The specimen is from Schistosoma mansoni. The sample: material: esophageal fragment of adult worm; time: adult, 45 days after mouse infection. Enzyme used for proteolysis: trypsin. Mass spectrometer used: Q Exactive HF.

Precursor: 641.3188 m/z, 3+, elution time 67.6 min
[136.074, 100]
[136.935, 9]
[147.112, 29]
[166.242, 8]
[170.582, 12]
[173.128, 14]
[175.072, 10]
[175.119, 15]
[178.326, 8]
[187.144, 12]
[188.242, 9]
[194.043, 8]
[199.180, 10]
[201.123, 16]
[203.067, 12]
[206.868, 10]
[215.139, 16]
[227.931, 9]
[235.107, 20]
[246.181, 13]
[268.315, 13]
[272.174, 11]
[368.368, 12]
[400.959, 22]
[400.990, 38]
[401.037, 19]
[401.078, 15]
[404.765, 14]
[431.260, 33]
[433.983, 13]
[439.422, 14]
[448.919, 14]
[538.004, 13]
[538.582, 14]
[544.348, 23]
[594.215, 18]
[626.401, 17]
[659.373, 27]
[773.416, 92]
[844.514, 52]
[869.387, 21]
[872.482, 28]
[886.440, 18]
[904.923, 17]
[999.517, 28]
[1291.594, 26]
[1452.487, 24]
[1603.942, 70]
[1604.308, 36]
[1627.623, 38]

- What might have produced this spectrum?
  SDGGNYELTLVNDLGQVK
Conf.: confident, 99%

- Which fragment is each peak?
  Imm-Y (136.07), y7 (773.42), y4 (431.26), y1 (147.11), y8 (872.48), y6 (659.37), y5 (544.35), b6 (594.22), y2 (246.18), b2 (203.07), a2 (175.07)

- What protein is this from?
  non-specific serine/threonine protein kinase (A0A5K4ELN3), residues 2042 to 2059 (shared; other genes: 1).

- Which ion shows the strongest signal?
  Identity of m/z 136.074: Imm-Y - the immonium ion of tyrosine.